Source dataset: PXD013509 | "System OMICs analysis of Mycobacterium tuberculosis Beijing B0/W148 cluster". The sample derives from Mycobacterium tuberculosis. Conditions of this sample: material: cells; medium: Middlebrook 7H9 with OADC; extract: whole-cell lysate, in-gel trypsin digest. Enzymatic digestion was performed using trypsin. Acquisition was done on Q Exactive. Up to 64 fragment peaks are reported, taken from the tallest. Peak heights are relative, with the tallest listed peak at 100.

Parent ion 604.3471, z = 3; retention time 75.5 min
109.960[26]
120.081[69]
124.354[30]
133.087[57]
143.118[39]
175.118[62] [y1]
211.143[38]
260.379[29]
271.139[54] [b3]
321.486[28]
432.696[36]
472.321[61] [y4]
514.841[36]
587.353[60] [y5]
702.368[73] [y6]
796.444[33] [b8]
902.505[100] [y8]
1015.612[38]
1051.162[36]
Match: AAQLGIELLSLDDLLAR
Conf.: fairly confident
Modified residues: none; Chemical formula: C80H139N21O26; Mass error: -0.3 ppm; Explained intensity: 49%; Bonds covered: 7 of 16; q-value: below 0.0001; From protein: D-3-phosphoglycerate dehydrogenase (serA, P9WNX3); Location: 179-195; Neutral mass: 1810.019 Da